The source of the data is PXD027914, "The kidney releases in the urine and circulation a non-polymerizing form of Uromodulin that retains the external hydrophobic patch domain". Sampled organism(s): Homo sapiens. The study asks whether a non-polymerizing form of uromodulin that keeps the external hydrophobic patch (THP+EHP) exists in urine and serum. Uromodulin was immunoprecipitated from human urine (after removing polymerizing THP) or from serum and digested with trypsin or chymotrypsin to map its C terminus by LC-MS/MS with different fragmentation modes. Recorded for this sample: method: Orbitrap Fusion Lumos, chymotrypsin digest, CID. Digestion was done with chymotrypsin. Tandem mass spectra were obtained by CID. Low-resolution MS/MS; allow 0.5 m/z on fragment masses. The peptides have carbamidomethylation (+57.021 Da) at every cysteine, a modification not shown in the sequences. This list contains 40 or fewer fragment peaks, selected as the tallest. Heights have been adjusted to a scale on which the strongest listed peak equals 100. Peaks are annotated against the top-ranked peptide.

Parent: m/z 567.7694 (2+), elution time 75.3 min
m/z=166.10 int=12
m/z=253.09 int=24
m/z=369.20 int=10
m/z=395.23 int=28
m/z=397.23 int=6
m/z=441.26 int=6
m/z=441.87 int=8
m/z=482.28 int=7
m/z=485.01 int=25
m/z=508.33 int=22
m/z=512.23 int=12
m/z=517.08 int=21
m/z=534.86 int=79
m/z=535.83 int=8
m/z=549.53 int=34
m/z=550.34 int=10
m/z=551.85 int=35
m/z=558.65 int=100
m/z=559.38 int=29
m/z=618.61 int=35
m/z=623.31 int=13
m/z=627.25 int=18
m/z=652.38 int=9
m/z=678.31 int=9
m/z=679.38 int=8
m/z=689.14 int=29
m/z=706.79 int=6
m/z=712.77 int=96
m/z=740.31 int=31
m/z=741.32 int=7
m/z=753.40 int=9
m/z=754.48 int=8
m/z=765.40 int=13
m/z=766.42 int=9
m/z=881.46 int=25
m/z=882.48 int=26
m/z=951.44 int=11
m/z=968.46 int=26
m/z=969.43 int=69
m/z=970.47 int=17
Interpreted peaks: 166.10: y1 +F | 253.09: y2 +S | 512.23: y5 +SDG | 627.25: y6 +D | 740.31: y7 +L | 395.23: b4 | 508.33: b5 +L | 623.31: b6 +D | 882.48: b9 +SDG | 969.43: b10 +S | 951.44: b10-H2O | 558.65: parent-H2O²⁺ | 741.32: y7 M+1 | 970.47: b10 M+1
Interpretation: TPPVLDSDGSF (0.99)
Molecular formula: C50H75N11O19
Mass error: +0.2 ppm
Bonds covered: 5 of 10
Observed mass: 1133.524 Da
Specificity: one end was not made by the enzyme
Order not shown by the fragments: T1-V4, S7-G9